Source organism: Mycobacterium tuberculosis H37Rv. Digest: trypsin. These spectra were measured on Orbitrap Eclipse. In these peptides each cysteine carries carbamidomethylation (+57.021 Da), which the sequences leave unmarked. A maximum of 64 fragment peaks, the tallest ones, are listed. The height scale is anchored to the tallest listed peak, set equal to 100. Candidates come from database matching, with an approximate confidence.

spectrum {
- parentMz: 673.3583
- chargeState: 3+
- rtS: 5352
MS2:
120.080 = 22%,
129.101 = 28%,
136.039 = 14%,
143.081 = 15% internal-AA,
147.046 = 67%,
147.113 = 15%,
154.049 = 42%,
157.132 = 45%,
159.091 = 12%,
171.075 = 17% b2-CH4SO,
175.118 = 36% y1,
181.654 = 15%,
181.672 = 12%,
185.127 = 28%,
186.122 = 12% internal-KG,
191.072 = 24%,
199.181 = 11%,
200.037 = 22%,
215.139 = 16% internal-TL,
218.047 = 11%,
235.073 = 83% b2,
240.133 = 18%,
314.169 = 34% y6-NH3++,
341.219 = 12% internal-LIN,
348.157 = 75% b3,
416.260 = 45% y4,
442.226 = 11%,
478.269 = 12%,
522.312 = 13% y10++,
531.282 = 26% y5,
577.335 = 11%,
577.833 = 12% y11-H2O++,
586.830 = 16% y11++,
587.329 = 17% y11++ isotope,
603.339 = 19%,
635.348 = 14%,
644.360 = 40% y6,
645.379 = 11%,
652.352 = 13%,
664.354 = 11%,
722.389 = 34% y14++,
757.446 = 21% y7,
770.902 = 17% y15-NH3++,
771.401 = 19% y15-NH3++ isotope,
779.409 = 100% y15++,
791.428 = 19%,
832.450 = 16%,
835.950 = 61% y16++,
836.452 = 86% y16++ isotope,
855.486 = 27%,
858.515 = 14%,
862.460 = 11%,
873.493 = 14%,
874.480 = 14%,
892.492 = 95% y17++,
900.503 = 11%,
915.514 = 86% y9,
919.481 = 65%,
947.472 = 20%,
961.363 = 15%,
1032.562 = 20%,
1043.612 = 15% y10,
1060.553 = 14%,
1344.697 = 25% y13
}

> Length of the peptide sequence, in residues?
The peptide is 19 residues long.

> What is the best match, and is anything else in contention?
SM[+15.9949]LINVGDEKGTLLDAAVR (confident, 99%)
Likely also present: ALEIGADVVLM[+15.9949]AK [z=2] - y1 (147.113) | b2 (185.127) | y4 (478.269) | y5 (577.335) | y7 (791.428) | y8 (862.460) | y9 (919.481) | y10 (1032.562)